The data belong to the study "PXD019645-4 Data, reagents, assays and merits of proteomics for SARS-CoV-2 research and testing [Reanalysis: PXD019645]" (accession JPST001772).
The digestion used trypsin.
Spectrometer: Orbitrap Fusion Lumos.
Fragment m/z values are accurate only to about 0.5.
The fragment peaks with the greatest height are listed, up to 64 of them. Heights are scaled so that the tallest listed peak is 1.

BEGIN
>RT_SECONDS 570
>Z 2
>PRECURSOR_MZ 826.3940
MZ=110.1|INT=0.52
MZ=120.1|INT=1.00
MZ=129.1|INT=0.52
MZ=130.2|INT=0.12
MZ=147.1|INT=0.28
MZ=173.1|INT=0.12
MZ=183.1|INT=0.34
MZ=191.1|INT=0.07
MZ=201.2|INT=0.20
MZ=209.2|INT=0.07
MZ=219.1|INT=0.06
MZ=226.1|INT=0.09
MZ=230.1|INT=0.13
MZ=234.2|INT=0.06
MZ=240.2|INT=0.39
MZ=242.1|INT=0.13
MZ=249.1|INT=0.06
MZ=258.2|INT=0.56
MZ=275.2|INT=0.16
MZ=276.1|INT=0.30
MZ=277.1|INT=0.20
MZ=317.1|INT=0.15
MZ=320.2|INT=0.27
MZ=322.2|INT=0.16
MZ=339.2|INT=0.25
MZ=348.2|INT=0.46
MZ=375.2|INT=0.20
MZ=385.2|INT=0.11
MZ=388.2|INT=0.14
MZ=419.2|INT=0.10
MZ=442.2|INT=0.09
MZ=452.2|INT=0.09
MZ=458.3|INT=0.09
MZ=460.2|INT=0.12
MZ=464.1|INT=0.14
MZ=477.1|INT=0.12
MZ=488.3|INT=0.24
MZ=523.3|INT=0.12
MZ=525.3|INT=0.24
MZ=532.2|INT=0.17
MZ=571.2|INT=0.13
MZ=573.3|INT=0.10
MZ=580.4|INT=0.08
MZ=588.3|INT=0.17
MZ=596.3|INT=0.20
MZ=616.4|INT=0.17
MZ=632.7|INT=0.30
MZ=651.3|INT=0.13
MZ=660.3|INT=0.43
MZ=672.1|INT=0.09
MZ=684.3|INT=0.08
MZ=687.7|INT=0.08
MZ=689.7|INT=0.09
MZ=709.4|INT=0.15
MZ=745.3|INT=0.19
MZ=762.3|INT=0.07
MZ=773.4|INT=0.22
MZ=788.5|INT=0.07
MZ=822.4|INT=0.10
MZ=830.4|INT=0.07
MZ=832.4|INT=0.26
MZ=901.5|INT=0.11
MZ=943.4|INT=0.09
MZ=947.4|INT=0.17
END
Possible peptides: {"LSDNFQDSEQLVEK": "99%"}
Modifications: none; Chemical formula: C70H110N18O28; Monoisotopic mass: 1650.7737 Da; Precursor error: -0.1 ppm; Bond coverage: 9 of 13; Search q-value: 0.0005; Measured neutral mass: 1650.773 Da; Order not shown by the fragments: L1-S2, D3-Q6
Peak assignments: 120.1 = Imm-F; 258.2 = y2-18; 129.1 = y1-18; 183.1 = b2-18; 276.1 = y2; 147.1 = y1; 832.4 = y7; 488.3 = y4; 375.2 = y3; 201.2 = b2; 745.3 = y6; 616.4 = y5; 947.4 = y8; 173.1 = a2